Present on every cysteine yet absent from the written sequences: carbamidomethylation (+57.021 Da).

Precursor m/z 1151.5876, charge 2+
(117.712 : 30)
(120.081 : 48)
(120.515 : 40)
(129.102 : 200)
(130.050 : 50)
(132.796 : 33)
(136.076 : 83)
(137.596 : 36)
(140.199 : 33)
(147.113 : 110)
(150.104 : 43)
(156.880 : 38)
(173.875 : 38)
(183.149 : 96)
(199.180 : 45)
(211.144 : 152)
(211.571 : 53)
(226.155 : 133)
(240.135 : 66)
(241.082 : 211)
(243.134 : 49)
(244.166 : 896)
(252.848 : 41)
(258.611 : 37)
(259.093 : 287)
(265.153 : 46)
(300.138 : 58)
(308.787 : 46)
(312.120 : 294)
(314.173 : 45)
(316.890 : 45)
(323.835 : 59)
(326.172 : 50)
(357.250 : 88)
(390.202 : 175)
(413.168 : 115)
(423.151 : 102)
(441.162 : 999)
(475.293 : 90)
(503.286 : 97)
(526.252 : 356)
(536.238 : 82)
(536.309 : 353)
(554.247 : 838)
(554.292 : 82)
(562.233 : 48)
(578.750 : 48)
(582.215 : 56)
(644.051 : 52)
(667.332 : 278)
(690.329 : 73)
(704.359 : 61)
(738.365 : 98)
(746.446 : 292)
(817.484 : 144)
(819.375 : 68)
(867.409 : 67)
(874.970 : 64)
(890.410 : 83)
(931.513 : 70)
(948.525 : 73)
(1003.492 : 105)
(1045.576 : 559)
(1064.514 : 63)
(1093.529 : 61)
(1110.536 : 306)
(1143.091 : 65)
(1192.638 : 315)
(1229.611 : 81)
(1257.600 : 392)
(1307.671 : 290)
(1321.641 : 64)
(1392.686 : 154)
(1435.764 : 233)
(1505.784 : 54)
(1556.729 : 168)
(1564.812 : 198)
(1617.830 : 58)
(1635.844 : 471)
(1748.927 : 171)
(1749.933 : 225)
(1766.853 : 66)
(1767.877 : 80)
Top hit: [-17.0265]-QAEEIIAEKDFPMAP[+15.9949]LYIPK [60%]; or [-17.0265]-QAEEIIAEKDFPM[+15.9949]APLYIPK [35%]
Too few site-determining ions to place the modification firmly.
Precursor neutral mass: 2301.161 Da
Ion assignments (first sequence): 120.08 (Imm-F) | 129.10 (y1-H2O) | 136.08 (Imm-Y) | 147.11 (y1) | 183.15 (IP-CO internal) | 211.14 (IP internal) | 226.16 (y2-H2O) | 241.08 (EE-H2O internal) | 243.13 (EI internal) | 244.17 (y2) | 259.09 (EE internal) | 300.14 (PMA internal) | 312.12 (b3) | 314.17 (IAE internal) | 357.25 (y3) | 390.20 (P[+15.9949]LY internal) | 413.17 (a4) | 423.15 (b4-H2O) | 441.16 (b4) | 503.29 (y4-NH3) | 526.25 (a5) | 536.24 (b5-H2O) | 554.25 (b5) | 667.33 (b6) | 738.37 (b7) | 746.45 (y6) | 817.48 (y7) | 867.41 (b8) | 874.97 (y15++) | 931.51 (y16++) | 948.53 (y8) | 1045.58 (y9) | 1110.54 (b10) | 1192.64 (y10) | 1229.61 (a11) | 1257.60 (b11) | 1307.67 (y11) | 1435.76 (y12) | 1556.73 (b14) | 1564.81 (y13) | 1617.83 (y14-H2O) | 1635.84 (y14) | 1748.93 (y15) | 1749.93 (y15 isotope)

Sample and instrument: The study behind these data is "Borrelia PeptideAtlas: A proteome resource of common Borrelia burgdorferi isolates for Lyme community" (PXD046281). Sample source (organism): Borreliella burgdorferi. The sample: run type: fraction series; strain: B31-5A4; extract: total proteome, high pH reversed-phase fractionation; fraction: fraction 3.